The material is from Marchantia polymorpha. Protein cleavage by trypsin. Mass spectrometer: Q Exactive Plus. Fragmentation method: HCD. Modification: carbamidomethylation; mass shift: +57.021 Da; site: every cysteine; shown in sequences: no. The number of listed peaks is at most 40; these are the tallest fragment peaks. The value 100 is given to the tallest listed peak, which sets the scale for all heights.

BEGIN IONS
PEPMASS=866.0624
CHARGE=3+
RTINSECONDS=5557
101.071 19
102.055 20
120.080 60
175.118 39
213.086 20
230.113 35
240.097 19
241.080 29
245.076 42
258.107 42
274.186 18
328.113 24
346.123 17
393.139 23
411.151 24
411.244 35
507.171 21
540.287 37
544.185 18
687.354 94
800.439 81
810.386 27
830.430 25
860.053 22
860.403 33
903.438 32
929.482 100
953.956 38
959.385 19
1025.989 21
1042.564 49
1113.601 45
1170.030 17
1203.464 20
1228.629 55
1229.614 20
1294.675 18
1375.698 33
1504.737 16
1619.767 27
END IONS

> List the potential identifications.
QESTDETSVDEFDALEIFEHVR
Confidence: almost certain, 99%

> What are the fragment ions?
101.07 = a1, 102.06 = immonium E, 120.08 = immonium F, 175.12 = y1, 230.11 = a2, 240.10 = b2-H2O, 241.08 = b2-NH3, 245.08 = internal-DE, 258.11 = b2, 274.19 = y2, 328.11 = b3-NH3, 346.12 = internal-TDE, 411.24 = y3, 507.17 = internal-DEFD, 540.29 = y4, 544.19 = b5-NH3, 687.35 = y5, 800.44 = y6, 810.39 = y13²⁺, 860.05 = p-H2O³⁺, 903.44 = y15²⁺, 929.48 = y7, 953.96 = y16²⁺, 959.39 = b9-H2O, 1042.56 = y8, 1113.60 = y9, 1170.03 = y20²⁺, 1203.46 = b11-H2O, 1228.63 = y10, 1375.70 = y11, 1504.74 = y12, 1619.77 = y13